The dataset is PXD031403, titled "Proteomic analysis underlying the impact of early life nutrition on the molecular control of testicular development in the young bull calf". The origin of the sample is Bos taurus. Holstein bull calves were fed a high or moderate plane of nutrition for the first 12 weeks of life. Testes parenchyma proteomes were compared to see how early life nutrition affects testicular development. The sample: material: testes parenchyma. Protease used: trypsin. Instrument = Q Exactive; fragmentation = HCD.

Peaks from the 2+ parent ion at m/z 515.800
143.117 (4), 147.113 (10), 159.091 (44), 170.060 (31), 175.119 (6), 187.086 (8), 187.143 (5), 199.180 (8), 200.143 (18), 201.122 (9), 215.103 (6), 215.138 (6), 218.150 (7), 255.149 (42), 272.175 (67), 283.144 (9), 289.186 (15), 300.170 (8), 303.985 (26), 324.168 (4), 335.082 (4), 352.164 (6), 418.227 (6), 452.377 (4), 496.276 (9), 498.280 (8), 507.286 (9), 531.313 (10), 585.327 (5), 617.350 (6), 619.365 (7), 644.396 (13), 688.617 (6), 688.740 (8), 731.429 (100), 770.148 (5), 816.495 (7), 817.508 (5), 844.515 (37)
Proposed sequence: WLSLLEAAK
Assignment confidence: 0.99
PTMs: none; Bond coverage: 8 of 8; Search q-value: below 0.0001; From protein: Nesprin-2 (SYNE2, F1MF78); Position in protein: 3457-3465; Organism: Bos taurus
Marked peaks: 147.113 is y1, 159.091 is Imm-W, 201.122 is y2-17, 218.150 is y2, 272.175 is a2, 289.186 is y3, 300.170 is b2, 418.227 is y4, 507.286 is precursor-17^2, 531.313 is y5, 644.396 is y6, 731.429 is y7, 844.515 is y8